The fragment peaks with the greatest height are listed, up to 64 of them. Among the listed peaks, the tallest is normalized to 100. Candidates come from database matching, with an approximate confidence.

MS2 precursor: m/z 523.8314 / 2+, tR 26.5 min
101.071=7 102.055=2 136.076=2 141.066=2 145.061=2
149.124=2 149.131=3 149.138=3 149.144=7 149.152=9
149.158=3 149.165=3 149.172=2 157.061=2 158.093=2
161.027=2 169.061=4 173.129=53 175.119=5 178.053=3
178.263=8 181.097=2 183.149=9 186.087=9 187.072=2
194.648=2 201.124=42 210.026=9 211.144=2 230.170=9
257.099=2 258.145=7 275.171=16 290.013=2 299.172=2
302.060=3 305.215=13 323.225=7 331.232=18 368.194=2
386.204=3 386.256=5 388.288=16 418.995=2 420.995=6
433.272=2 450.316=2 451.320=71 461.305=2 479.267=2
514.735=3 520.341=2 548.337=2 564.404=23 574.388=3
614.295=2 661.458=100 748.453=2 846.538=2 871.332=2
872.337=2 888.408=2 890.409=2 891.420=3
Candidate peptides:
* SLGQPIK(+304.21) - good
PTMs: a TMTpro tag on K7 | Chemical formula: C41[13C]7H84N10[15N]2O13 | Error: +2.5 ppm | Matched intensity: 64% | Observed mass: 1045.648 Da | Residues the ladder does not order: S1-L2
Matched peaks: 451.320: y1 | 564.404: y2 | 661.458: y3 | 846.538: y5 | 201.124: b2 | 258.145: b3 | 386.204: b4 | 368.194: b4-H2O | 173.129: a2 | 158.093: internal GQ-CO | 183.149: internal PI-CO | 186.087: internal GQ | 211.144: internal PI | 299.172: internal LGQ | 101.071: Q immonium | 305.215: tag ion

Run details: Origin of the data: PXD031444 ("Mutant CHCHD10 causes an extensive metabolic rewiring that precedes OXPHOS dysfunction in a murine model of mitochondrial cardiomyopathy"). The sample under study is from Mus musculus. Experimental condition: material: heart. Digestion protease: trypsin. Instrument = Orbitrap Fusion Lumos; fragmentation = HCD.